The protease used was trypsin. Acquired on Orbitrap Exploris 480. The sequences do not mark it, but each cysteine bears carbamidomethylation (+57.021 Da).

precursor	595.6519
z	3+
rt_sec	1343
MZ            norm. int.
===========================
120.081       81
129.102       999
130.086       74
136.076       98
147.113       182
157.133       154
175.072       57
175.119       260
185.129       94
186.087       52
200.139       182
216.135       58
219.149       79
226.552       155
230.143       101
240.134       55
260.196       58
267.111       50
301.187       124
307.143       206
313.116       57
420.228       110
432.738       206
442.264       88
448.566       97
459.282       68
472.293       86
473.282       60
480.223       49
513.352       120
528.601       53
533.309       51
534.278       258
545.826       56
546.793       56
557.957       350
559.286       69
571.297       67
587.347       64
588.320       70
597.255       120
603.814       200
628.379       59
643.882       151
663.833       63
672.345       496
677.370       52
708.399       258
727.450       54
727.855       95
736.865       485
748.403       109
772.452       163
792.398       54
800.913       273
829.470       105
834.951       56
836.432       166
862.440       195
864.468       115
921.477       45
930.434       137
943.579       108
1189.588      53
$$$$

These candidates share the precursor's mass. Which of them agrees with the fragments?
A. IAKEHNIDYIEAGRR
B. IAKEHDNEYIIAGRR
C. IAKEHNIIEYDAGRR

A = IAKEHNIDYIEAGRR.

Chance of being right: 99%
What each peak is: imm(Y) = 136.08; a2 = 157.13; y1 = 175.12; b2 = 185.13; y4++ = 230.14; y7++ = 432.74; b4 = 442.26; y4 = 459.28; internal HNID = 480.22; y13+++ = 534.28; y9++ = 546.79; y14+++ = 557.96; y5-NH3 = 571.30; y5 = 588.32; y10++ = 603.81; b11++ = 663.83; y11++ = 672.35; y12++ = 736.87; y13-NH3++ = 792.40; y13++ = 800.91; y14++ = 836.43; y7 = 864.47; b8 = 921.48; y10-NH3 = 1189.59